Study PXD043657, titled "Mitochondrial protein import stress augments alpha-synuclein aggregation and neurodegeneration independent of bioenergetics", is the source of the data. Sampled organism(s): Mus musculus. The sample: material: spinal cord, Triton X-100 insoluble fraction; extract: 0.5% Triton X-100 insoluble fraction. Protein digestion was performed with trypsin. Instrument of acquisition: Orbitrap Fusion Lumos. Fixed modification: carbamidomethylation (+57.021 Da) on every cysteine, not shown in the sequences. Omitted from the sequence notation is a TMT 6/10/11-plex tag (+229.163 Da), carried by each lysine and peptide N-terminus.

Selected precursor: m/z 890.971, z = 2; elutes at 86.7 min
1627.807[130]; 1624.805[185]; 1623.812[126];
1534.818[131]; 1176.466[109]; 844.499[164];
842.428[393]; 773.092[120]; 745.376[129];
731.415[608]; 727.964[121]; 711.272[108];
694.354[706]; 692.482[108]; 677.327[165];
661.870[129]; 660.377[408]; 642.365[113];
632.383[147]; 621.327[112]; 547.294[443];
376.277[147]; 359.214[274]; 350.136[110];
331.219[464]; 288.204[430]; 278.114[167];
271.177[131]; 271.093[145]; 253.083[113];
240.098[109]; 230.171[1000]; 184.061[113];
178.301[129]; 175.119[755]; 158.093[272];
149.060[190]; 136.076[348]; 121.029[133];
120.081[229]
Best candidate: ETSIALQDNYEIR
Assignment confidence: confident, 99%
Elemental formula: C74[13C]4H126N19[15N]O27
Calculated monoisotopic mass: 1779.9206 Da
Matched intensity: 67%
Bond coverage: 8 of 12
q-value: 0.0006
Protein: Dedicator of cytokinesis protein 11 (Dock11, A2AF47)
Protein's organism: Mus musculus
Observed mass: 1779.927 Da
Order not shown by the fragments: T2-S3, Q7-D8, N9-E11
Explained peaks:
230.171  tag ion
175.119  y1
694.354  y5
731.415  b5
331.219  a1
547.294  b3
288.204  y2
660.377  b4
136.076  immonium Y
359.214  b1
158.093  y1-17
278.114  NY internal
677.327  y5-17
844.499  b6
632.383  a4
271.177  y2-17
642.365  b4-18